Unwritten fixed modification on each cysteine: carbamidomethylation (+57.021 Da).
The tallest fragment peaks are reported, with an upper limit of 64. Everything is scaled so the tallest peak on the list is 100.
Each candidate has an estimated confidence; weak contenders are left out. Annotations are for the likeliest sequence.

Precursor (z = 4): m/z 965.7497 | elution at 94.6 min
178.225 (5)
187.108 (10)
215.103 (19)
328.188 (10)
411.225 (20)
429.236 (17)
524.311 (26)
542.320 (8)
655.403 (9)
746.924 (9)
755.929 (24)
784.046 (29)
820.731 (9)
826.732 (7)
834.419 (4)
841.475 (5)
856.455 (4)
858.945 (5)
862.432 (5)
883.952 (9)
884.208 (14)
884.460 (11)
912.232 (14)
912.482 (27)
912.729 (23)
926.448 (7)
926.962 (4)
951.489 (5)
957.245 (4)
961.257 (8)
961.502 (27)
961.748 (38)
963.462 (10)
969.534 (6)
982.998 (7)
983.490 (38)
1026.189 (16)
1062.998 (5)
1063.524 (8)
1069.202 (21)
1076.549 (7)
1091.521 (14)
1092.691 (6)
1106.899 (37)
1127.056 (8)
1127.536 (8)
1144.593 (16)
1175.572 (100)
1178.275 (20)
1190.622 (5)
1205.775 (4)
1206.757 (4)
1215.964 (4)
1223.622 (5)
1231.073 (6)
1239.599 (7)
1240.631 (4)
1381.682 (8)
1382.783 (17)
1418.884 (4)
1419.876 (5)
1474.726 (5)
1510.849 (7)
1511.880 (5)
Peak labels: 834.419: y(6) | 963.462: y(7) +E | 1076.549: y(8) +L | 1223.622: y(9) +F | 1381.682: y(11) +SA | 926.448: y(15)^2 | 982.998: y(16)^2 +L | 1062.998: y(17)^2 +C | 1091.521: y(18)^2 +G | 1127.056: y(19)^2 +A | 1175.572: y(20)^2 +P | 784.046: y(20)^3 | 1239.599: y(21)^2 +Q | 826.732: y(21)^3 | 1474.726: y(26)^2 | 983.490: y(26)^3 | 1026.189: y(27)^3 +K | 1069.202: y(28)^3 +E | 1106.899: y(29)^3 +I | 1144.593: y(30)^3 +I | 1178.275: y(31)^3 +T | 883.952: y(31)^4 | 1215.964: y(32)^3 +L | 912.232: y(32)^4 | 215.103: b(2) +DV | 328.188: b(3) +L | 429.236: b(4) +T | 542.320: b(5) +I | 655.403: b(6) +I | 1382.783: b(13) | 1510.849: b(14) +Q | 755.929: b(14)^2 | 1190.622: b(22)^2 | 1231.073: y(21)-17^2 | 411.225: b(4)-18 | 524.311: b(5)-18 | 746.924: b(14)-18^2 | 187.108: a(2) | 961.257: p-18^4 | 961.502: p-17^4 | 884.208: y(31)^4 isotope | 884.460: y(31)^4 2nd isotope | 912.482: y(32)^4 isotope | 912.729: y(32)^4 2nd isotope | 961.748: p-17^4 isotope
Putative peptide: DVLTIIEKPTGSKQPAGCLENQVSAFLEEICREK [99%]
Formula: C166H275N45O56S2 | Theoretical neutral mass: 3858.9496 Da | Mass error: +5.2 ppm | Share of listed intensity explained: 88% | Precursor neutral mass: 3858.970 Da | Order not shown by the fragments: D1-V2, P9-K13, E20-Q22, S24-A25, E29-K34

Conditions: Proteins were cut into peptides with trypsin. Spectra were acquired by HCD fragmentation; the instrument was Orbitrap Fusion Lumos.